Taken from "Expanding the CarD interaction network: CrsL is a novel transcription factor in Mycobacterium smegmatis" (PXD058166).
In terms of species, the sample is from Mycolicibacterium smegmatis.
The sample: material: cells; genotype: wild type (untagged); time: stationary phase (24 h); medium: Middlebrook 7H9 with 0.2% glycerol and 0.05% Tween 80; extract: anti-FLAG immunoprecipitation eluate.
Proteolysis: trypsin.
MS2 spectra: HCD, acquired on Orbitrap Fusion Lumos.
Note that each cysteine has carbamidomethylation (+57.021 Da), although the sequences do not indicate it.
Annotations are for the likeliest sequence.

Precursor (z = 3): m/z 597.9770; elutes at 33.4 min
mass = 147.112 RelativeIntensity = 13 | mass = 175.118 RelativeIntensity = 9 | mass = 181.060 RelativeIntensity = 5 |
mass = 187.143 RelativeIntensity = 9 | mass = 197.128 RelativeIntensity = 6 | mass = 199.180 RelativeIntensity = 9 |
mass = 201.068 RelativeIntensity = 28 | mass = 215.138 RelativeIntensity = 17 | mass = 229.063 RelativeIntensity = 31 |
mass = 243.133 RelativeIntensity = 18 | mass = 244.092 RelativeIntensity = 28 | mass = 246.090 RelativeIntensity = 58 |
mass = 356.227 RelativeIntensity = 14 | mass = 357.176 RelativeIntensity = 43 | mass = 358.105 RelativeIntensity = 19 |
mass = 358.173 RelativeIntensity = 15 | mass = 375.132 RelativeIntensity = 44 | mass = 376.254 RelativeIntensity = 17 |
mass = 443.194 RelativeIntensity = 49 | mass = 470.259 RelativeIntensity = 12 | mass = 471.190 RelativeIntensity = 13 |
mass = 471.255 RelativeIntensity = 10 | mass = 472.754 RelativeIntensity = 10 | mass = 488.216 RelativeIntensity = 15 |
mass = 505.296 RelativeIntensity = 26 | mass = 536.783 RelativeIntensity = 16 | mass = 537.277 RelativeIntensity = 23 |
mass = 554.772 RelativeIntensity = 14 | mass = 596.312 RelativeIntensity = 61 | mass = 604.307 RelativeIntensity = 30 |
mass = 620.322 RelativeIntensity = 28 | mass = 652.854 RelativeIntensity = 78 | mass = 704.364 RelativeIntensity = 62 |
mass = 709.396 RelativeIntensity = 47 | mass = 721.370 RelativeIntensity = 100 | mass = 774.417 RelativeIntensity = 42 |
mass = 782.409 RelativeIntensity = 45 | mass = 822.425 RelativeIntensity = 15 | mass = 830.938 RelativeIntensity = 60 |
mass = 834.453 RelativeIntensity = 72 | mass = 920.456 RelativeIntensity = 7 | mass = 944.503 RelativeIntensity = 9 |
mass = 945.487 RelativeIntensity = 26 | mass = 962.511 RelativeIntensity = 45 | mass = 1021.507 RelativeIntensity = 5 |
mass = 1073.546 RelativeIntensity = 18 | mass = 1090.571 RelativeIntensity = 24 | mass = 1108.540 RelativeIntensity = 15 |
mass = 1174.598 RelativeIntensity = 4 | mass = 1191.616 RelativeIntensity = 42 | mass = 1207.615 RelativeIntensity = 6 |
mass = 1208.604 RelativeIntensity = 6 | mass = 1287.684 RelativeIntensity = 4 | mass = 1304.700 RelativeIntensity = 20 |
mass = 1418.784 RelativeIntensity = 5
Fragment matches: [(147.112, "y1 +K"), (376.254, "y3 +TK"), (505.296, "y4 +E"), (620.322, "y5 +D"), (721.370, "y6 +T"), (834.453, "y7 +L"), (962.511, "y8 +Q"), (1090.571, "y9 +Q"), (1191.616, "y10 +T"), (596.312, "y10++"), (1304.700, "y11 +L"), (652.854, "y11++"), (709.396, "y12++ +L"), (830.938, "y14++ +NE"), (246.090, "b2 +MN"), (375.132, "b3 +E"), (488.216, "b4 +L"), (944.503, "y8-H2O"), (945.487, "y8-NH3"), (472.754, "y8-H2O++"), (1073.546, "y9-NH3"), (536.783, "y9-H2O++"), (537.277, "y9-NH3++"), (1174.598, "y10-NH3"), (1287.684, "y11-NH3"), (822.425, "y14-NH3++"), (229.063, "b2-NH3"), (358.105, "b3-NH3"), (471.190, "b4-NH3"), (187.143, "internal LT-CO"), (197.128, "internal LT-H2O"), (215.138, "internal LT"), (243.133, "internal EL"), (244.092, "internal NE"), (357.176, "internal NEL"), (358.173, "internal TQQ"), (470.259, "internal NELL"), (471.255, "internal LTQQ")]
Proposed sequence: MNELLTQQLTDETKK
Estimated confidence: 0.99
Modified residues: none | Elemental formula: C75H130N20O28S | Calculated monoisotopic mass: 1790.9084 Da | Mass error: +0.4 ppm | Explained intensity: 76% | Cleavages seen: 13 of 14 | Protein match: Extracellular solute-binding protein, family protein 5, putative (MSMEG_0643, A0QQ65) | Protein's organism: Mycolicibacterium smegmatis | Precursor neutral mass: 1790.909 Da